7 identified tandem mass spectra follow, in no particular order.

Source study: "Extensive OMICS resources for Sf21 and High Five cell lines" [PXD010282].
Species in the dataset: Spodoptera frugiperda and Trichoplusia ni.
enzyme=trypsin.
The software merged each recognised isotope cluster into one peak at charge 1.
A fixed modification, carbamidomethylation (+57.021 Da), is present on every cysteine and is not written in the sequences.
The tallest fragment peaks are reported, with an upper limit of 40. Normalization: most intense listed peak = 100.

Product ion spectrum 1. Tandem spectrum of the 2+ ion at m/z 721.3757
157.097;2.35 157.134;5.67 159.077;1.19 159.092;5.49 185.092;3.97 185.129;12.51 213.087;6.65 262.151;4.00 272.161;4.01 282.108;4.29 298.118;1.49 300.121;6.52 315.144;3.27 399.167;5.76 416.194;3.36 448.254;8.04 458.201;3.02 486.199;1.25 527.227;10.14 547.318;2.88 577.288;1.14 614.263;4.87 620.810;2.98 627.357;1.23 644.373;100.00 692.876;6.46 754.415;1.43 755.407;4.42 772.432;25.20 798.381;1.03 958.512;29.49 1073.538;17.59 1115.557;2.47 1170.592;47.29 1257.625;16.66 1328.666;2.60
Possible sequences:
#1 LASPDWQPVSVSR - confident, 99%
Peak identities:
157.097;2.35[internal SP-CO] 157.134;5.67[a2] 159.077;1.19[internal AS] 159.092;5.49[Imm-W] 185.092;3.97[internal SP] 185.129;12.51[b2] 213.087;6.65[internal PD] 262.151;4.00[y2] 272.161;4.01[b3] 282.108;4.29[internal SPD-H2O] 298.118;1.49[none] 300.121;6.52[internal SPD] 315.144;3.27[internal WQ] 399.167;5.76[internal PDW] 416.194;3.36[none] 448.254;8.04[y4] 458.201;3.02[none] 486.199;1.25[internal SPDW] 527.227;10.14[internal PDWQ] 547.318;2.88[y5] 577.288;1.14[y10-NH3^2] 614.263;4.87[none] 620.810;2.98[none] 627.357;1.23[none] 644.373;100.00[y6] 692.876;6.46[none] 754.415;1.43[y7-H2O] 755.407;4.42[y7-NH3] 772.432;25.20[y7] 798.381;1.03[b7] 958.512;29.49[y8] 1073.538;17.59[y9] 1115.557;2.47[none] 1170.592;47.29[y10] 1257.625;16.66[y11] 1328.666;2.60[y12]

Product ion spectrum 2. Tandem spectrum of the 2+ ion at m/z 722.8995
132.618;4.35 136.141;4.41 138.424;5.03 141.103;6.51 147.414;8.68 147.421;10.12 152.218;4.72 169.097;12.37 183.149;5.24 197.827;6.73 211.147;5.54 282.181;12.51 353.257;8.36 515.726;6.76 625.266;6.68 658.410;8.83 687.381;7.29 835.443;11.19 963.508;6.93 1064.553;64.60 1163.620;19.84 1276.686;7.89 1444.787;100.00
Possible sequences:
#1 APLVTQSGRPAGYK - fairly confident, 90%
Peak identities:
132.618;4.35[none] 136.141;4.41[none] 138.424;5.03[none] 141.103;6.51[a2] 147.414;8.68[none] 147.421;10.12[none] 152.218;4.72[none] 169.097;12.37[b2] 183.149;5.24[none] 197.827;6.73[none] 211.147;5.54[none] 282.181;12.51[b3] 353.257;8.36[none] 515.726;6.76[none] 625.266;6.68[none] 658.410;8.83[none] 687.381;7.29[y13^2] 835.443;11.19[y8] 963.508;6.93[y9] 1064.553;64.60[y10] 1163.620;19.84[y11] 1276.686;7.89[none] 1444.787;100.00[parent]

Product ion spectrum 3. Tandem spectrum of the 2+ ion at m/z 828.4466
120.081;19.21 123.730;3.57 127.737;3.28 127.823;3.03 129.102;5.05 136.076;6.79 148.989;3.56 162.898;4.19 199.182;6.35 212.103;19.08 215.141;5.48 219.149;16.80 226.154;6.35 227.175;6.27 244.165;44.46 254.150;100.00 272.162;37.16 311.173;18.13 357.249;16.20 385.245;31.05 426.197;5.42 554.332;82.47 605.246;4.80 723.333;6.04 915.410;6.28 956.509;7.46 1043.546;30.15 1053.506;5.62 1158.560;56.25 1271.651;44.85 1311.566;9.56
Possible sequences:
#1 GTLLIDSSTVDPNVPK - fairly confident, 90%
Peak identities:
120.081;19.21[none] 123.730;3.57[none] 127.737;3.28[none] 127.823;3.03[none] 129.102;5.05[y1-H2O] 136.076;6.79[none] 148.989;3.56[none] 162.898;4.19[none] 199.182;6.35[internal LL-CO] 212.103;19.08[internal PN] 215.141;5.48[internal TL] 219.149;16.80[none] 226.154;6.35[y2-H2O] 227.175;6.27[internal LL] 244.165;44.46[y2] 254.150;100.00[b3-H2O] 272.162;37.16[b3] 311.173;18.13[internal PNV] 357.249;16.20[a4] 385.245;31.05[b4] 426.197;5.42[internal VDPN] 554.332;82.47[y5] 605.246;4.80[none] 723.333;6.04[none] 915.410;6.28[none] 956.509;7.46[y9] 1043.546;30.15[y10] 1053.506;5.62[none] 1158.560;56.25[y11] 1271.651;44.85[y12] 1311.566;9.56[none]

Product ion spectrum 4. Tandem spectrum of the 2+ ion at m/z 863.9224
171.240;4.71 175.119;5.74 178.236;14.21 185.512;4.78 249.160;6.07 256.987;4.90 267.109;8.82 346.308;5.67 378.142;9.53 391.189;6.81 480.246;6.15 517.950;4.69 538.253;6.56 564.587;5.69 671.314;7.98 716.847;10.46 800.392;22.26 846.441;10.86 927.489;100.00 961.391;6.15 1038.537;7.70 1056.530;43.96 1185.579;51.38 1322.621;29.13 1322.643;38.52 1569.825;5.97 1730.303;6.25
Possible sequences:
#1 YLQHEEPSGPVVTDR - fairly confident, 90%
Peak identities:
171.240;4.71[none] 175.119;5.74[y1] 178.236;14.21[none] 185.512;4.78[none] 249.160;6.07[a2] 256.987;4.90[none] 267.109;8.82[internal HE] 346.308;5.67[none] 378.142;9.53[none] 391.189;6.81[y3] 480.246;6.15[none] 517.950;4.69[none] 538.253;6.56[none] 564.587;5.69[none] 671.314;7.98[b5] 716.847;10.46[y13-H2O^2] 800.392;22.26[none] 846.441;10.86[none] 927.489;100.00[y9] 961.391;6.15[none] 1038.537;7.70[none] 1056.530;43.96[y10] 1185.579;51.38[y11] 1322.621;29.13[none] 1322.643;38.52[y12] 1569.825;5.97[none] 1730.303;6.25[none]

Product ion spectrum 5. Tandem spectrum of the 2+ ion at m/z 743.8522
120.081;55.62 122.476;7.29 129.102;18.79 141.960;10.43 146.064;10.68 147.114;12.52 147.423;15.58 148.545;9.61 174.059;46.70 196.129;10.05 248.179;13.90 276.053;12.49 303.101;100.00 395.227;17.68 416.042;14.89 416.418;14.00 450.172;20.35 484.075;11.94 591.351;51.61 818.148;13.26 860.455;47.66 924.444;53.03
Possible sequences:
#1 [Acetyl]-MEFLDAM[Oxidation]PVTFK - confident, 99%
Peak identities:
120.081;55.62[Imm-F] 122.476;7.29[none] 129.102;18.79[y1-H2O] 141.960;10.43[none] 146.064;10.68[a1] 147.114;12.52[y1] 147.423;15.58[none] 148.545;9.61[none] 174.059;46.70[b1] 196.129;10.05[none] 248.179;13.90[none] 276.053;12.49[none] 303.101;100.00[b2] 395.227;17.68[y3] 416.042;14.89[none] 416.418;14.00[none] 450.172;20.35[b3] 484.075;11.94[none] 591.351;51.61[y5] 818.148;13.26[none] 860.455;47.66[y8-CH4SO] 924.444;53.03[y8]

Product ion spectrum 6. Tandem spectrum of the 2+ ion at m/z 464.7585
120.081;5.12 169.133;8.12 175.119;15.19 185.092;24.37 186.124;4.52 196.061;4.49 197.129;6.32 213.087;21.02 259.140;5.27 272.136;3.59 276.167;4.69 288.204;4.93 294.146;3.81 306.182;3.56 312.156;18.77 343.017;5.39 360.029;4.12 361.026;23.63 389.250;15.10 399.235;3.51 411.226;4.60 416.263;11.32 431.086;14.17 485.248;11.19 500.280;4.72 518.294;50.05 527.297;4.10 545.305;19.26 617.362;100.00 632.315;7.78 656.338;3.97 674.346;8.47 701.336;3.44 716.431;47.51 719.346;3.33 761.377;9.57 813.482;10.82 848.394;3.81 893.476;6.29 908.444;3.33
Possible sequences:
#1 DPVVEITR - fairly confident, 95%
Peak identities:
120.081;5.12[none] 169.133;8.12[internal PV-CO] 175.119;15.19[y1] 185.092;24.37[a2] 186.124;4.52[none] 196.061;4.49[none] 197.129;6.32[internal PV] 213.087;21.02[b2] 259.140;5.27[y2-NH3] 272.136;3.59[none] 276.167;4.69[y2] 288.204;4.93[none] 294.146;3.81[b3-H2O] 306.182;3.56[none] 312.156;18.77[b3] 343.017;5.39[none] 360.029;4.12[none] 361.026;23.63[none] 389.250;15.10[y3] 399.235;3.51[none] 411.226;4.60[b4] 416.263;11.32[none] 431.086;14.17[none] 485.248;11.19[none] 500.280;4.72[y4-H2O] 518.294;50.05[y4] 527.297;4.10[none] 545.305;19.26[none] 617.362;100.00[y5] 632.315;7.78[none] 656.338;3.97[none] 674.346;8.47[none] 701.336;3.44[none] 716.431;47.51[y6] 719.346;3.33[none] 761.377;9.57[none] 813.482;10.82[y7] 848.394;3.81[none] 893.476;6.29[none] 908.444;3.33[none]

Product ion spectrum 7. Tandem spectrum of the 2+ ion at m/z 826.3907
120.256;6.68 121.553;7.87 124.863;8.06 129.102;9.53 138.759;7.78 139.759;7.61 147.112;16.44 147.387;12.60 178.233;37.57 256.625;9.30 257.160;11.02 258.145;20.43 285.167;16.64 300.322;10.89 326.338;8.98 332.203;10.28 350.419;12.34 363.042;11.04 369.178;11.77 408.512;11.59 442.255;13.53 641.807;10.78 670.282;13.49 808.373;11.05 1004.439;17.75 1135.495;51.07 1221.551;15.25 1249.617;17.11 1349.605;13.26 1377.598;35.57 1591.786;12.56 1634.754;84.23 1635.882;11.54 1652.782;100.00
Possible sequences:
#1 QRPGSEYGEMIEQK - fairly confident, 90%
Peak identities:
120.256;6.68[none] 121.553;7.87[none] 124.863;8.06[none] 129.102;9.53[y1-H2O] 138.759;7.78[none] 139.759;7.61[none] 147.112;16.44[y1] 147.387;12.60[none] 178.233;37.57[none] 256.625;9.30[none] 257.160;11.02[y2-H2O] 258.145;20.43[y2-NH3] 285.167;16.64[b2] 300.322;10.89[none] 326.338;8.98[none] 332.203;10.28[none] 350.419;12.34[none] 363.042;11.04[none] 369.178;11.77[none] 408.512;11.59[none] 442.255;13.53[none] 641.807;10.78[none] 670.282;13.49[none] 808.373;11.05[none] 1004.439;17.75[b9] 1135.495;51.07[b10] 1221.551;15.25[none] 1249.617;17.11[none] 1349.605;13.26[y12-H2O] 1377.598;35.57[b12] 1591.786;12.56[none] 1634.754;84.23[none] 1635.882;11.54[none] 1652.782;100.00[none]